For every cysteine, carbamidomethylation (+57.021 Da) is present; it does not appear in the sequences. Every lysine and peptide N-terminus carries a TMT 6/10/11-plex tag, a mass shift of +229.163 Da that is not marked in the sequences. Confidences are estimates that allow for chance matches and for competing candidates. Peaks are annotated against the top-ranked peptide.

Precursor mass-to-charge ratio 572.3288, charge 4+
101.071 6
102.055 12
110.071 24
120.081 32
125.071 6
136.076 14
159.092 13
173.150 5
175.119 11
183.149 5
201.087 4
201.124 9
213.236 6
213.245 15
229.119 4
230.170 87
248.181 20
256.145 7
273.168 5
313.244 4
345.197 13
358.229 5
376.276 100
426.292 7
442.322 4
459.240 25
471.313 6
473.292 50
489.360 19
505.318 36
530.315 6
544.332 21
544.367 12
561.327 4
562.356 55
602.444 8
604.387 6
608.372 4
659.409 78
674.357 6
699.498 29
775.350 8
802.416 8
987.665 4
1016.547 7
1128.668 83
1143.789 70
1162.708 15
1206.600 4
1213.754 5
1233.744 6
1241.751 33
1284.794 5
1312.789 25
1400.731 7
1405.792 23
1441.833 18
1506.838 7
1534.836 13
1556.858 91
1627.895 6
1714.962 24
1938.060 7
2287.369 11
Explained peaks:
376.276	y1 +K
562.356	y2 +W
659.409	y3 +P
426.292	b2 +PV
1128.668	b6
1241.751	b7 +L
1312.789	b8 +A
1441.833	b9 +E
1556.858	b10 +D
1627.895	b11 +A
273.168	y2-NH3²⁺
1213.754	a7
1284.794	a8
201.087	int. AE
201.124	int. VT
229.119	int. DL
473.292	int. KD
102.055	imm(E)
159.092	imm(W)
230.170	tag ion
Candidate: PVTEKDLAEDAPWK (confidence 99%)
Modified residues: only the fixed ones
Chemical formula: C96[13C]12H171N20[15N]3O30
Error: -0.7 ppm
Explained intensity: 55%
Bond coverage: 9 of 13
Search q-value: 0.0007
Protein: Filamin-B (FLNB, O75369)
Protein positions: 2-15
Organism: Homo sapiens
Neutral mass: 2285.286 Da
Stretches of unproven order: P1-V2, T3-D6

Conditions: The sample comes from Homo sapiens. Digestion was done with trypsin. Measurements were performed with Q Exactive HF-X as the instrument. Fragments with a clear isotope pattern were recalculated as singly charged ions.